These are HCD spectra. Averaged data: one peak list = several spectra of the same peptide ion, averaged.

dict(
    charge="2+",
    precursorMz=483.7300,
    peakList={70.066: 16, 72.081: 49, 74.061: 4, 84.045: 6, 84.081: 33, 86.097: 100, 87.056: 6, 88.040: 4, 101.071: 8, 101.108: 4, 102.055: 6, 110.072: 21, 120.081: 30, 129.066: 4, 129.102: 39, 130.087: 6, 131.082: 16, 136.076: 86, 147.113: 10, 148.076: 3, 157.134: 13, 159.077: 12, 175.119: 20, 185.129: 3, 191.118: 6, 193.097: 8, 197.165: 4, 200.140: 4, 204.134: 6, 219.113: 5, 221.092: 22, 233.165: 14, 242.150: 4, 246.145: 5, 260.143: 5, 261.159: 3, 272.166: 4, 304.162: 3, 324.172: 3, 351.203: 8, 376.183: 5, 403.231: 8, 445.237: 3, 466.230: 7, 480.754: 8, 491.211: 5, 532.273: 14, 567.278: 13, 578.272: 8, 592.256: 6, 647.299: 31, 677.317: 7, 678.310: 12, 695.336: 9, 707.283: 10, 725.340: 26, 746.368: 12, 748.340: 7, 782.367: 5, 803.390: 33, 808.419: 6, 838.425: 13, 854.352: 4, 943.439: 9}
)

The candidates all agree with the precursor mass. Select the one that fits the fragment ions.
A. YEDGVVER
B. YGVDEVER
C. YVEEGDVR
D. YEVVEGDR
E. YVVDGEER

The answer is YGVDEVER, option B.

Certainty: 99%
Annotated peaks:
175.12  y(1)
304.16  y(2)
403.23  y(3)
532.27  y(4)
647.30  y(5)
746.37  y(6)
803.39  y(7)
221.09  b(2)
193.10  a(2)
72.08  immonium V
84.05  immonium E-H2O
88.04  immonium D
102.06  immonium E
136.08  immonium Y